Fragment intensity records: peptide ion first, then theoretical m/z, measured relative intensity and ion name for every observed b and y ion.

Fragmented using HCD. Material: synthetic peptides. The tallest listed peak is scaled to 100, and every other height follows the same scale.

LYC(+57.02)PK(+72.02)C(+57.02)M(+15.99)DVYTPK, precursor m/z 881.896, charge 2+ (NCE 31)
147.113	20	y1+
244.166	100	y2+
277.155	49	b2+
345.213	23	y3+
508.277	8	y4+
521.214	1	b7++
534.238	5	b4+
607.345	9	y5+
628.261	2	b9++
722.372	4	y6+
734.354	5	b5+
869.407	2	y7+
1519.627	1	b11+

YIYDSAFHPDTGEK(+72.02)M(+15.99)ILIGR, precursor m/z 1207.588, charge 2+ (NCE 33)
175.119	30	y1+
232.140	34	y2+
277.155	38	b2+
345.224	34	y3+
440.218	8	b3+
458.309	21	y4+
555.245	17	b4+
571.393	13	y5+
642.277	11	b5+
709.371	9	y12++
713.314	25	b6+
718.428	2	y6+
777.901	9	y13++
860.383	16	b7+
886.954	4	y15++
918.544	7	y7+
930.470	9	y16++
997.441	57	b8+
1069.515	8	y18++
1104.608	6	y9+
1205.656	26	y10+
1209.521	11	b10+
1310.569	3	b11+
1320.683	11	y11+
1417.736	100	y12+
1496.633	4	b13+
1554.794	11	y13+
1701.863	6	y14+

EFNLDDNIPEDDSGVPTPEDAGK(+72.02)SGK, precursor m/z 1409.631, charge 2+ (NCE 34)
204.134	7	y2+
277.118	5	b2+
291.166	12	y3+
391.161	19	b3+
491.282	8	y4+
504.245	6	b4+
548.304	22	y5+
619.272	6	b5+
619.341	28	y6+
734.299	6	b6+
734.368	24	y7+
848.342	9	b7+
960.463	90	y9+
1061.511	7	y10+
1158.564	100	y11+
1257.632	8	y12+
1314.654	8	y13+
1401.686	6	y14+
1857.835	15	y18+
1858.798	24	b17+

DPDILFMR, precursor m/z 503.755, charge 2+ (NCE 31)
175.119	47	y1+
213.087	60	b2+
306.159	14	y2+
328.114	98	b3+
441.198	11	b4+
446.241	18	y7++
453.228	64	y3+
554.282	2	b5+
566.312	100	y4+
679.396	46	y5+
701.350	2	b6+
794.423	65	y6+
891.476	1	y7+

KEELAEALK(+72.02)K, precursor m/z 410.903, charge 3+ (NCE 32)
147.113	65	y1+
230.660	21	y3++
250.639	1	b4++
258.145	32	b2+
266.179	15	y4++
347.229	98	y2+
387.187	27	b3+
460.313	64	y3+
487.282	2	y8++
500.271	96	b4+
531.350	100	y4+
571.309	69	b5+
660.393	41	y5+
700.351	32	b6+
731.430	6	y6+
771.388	12	b7+

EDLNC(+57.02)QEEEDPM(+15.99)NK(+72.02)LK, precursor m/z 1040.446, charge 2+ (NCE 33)
147.113	18	y1+
245.077	39	b2+
260.197	15	y2+
358.161	9	b3+
460.313	18	y3+
472.204	8	b4+
574.356	28	y4+
818.444	100	y6+
933.471	26	y7+
1062.514	11	y8+
1191.556	22	y9+
1320.599	20	y10+

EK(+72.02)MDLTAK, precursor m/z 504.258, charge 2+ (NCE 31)
147.113	29	y1+
218.150	36	y2+
288.620	1	b4++
319.198	35	y3+
330.166	16	b2+
339.678	1	y6++
345.162	1	b5++
431.205	1	b7++
432.282	27	y4+
439.736	10	y7++
461.206	7	b3+
547.309	50	y5+
576.233	1	b4+
678.349	100	y6+
689.317	1	b5+
878.465	3	y7+

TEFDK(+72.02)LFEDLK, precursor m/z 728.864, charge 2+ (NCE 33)
147.113	100	y1+
231.098	63	b2+
260.197	57	y2+
326.171	27	y5++
375.224	25	y3+
477.234	24	b7++
651.335	51	y5+
764.419	50	y6+
964.535	34	y7+
1079.562	46	y8+
1082.504	27	b8+
1226.630	26	y9+

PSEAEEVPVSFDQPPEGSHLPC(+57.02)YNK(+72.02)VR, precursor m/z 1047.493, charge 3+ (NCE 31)
175.119	18	y1+
185.092	23	b2+
274.187	2	y2+
314.135	32	b3+
385.172	40	b4+
474.303	1	y3+
504.750	2	y7++
514.214	32	b5+
588.346	1	y4+
643.257	90	b6+
701.848	2	y11++
742.325	100	b7+
751.410	4	y5+
839.378	5	b8+
938.447	3	b9+
984.965	2	y16++
1010.450	2	b19++
1025.479	6	b10+
1066.992	4	b20++
1121.577	3	y8+
1200.076	4	y20++
1287.574	4	b12+
1402.690	1	y11+
1434.145	1	b25++
1968.923	1	y16+

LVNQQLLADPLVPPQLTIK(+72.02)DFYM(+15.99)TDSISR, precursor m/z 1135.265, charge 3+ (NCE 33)
175.119	34	y1+
213.160	6	b2+
262.151	14	y2+
327.203	10	b3+
455.261	7	b4+
462.267	31	y4+
577.294	11	y5+
583.320	13	b5+
678.342	8	y6+
696.404	20	b6+
809.488	10	b7+
825.377	5	y7+
880.525	7	b8+
988.440	10	y8+
995.552	12	b9+
1001.993	11	y16++
1050.520	75	y17++
1092.605	5	b10+
1135.509	100	y9+
1250.536	13	y10+
1304.757	8	b12+
1450.652	20	y11+
1563.736	7	y12+
1664.784	12	y13+

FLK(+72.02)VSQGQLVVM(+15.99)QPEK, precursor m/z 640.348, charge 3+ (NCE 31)
147.113	74	y1+
187.108	23	y3++
231.142	11	b3++
261.160	28	b2+
276.155	13	y2+
373.208	41	y3+
416.732	19	b7++
423.723	12	y7++
461.276	54	b3+
480.265	36	y8++
480.761	15	b8++
537.303	6	b9++
560.344	20	b4+
636.372	4	b11++
647.376	12	b5+
648.302	12	y5+
747.371	100	y6+
775.435	6	b6+
832.456	10	b7+
846.439	67	y7+
886.485	5	y15++
959.523	15	y8+
960.515	26	b8+
1073.599	4	b9+
1087.582	1	y9+
1144.603	1	y10+
1272.662	6	y11+

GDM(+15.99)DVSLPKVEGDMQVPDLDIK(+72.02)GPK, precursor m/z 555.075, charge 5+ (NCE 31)
147.113	17	y1+
244.166	100	y2+
301.187	30	y3+
320.091	1	b3+
385.220	1	y10+++
479.266	2	y8++
501.303	20	y4+
527.793	45	y9++
614.387	20	y5+
641.356	1	y11++
680.308	2	b13++
729.414	78	y6+
764.390	2	y13++
905.447	3	y24+++
957.525	42	y8+

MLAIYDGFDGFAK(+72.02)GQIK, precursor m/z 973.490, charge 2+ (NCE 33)
147.113	10	y1+
245.132	81	b2+
260.197	8	y2+
316.169	100	b3+
388.255	3	y3+
429.253	4	b4+
445.277	36	y4+
645.393	23	y5+
716.430	23	y6+
863.499	7	y7+
920.520	32	y8+
1035.547	17	y9+
1182.615	7	y10+
1239.637	24	y11+
1354.664	21	y12+
1501.703	2	b13+
1517.727	23	y13+
1630.811	4	y14+
1701.848	2	y15+